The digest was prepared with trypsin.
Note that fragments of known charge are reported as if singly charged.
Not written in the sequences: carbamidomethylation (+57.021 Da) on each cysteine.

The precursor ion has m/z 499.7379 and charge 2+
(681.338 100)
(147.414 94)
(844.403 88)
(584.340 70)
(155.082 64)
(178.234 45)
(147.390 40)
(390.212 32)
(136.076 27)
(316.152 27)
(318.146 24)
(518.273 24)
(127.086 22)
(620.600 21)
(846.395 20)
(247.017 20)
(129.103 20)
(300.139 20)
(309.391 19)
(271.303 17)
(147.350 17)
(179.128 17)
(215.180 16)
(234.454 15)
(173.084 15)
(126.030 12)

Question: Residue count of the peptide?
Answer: The peptide has 8 residues.

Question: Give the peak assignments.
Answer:
390.212: y3
518.273: y4
681.338: y5
844.403: y6
155.082: b2
318.146: b3
300.139: b3-H2O
127.086: a2
136.076: Y immonium

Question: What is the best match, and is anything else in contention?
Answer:
* GPYYQTNR, 99%

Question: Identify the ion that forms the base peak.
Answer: It is y5 at m/z 681.338: the last 5 residues (YQTNR), charge 1+.

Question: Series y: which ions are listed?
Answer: y3, y4, y5 and y6.

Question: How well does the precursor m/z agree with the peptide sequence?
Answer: Computed m/z 499.7381, giving -0.5 ppm error.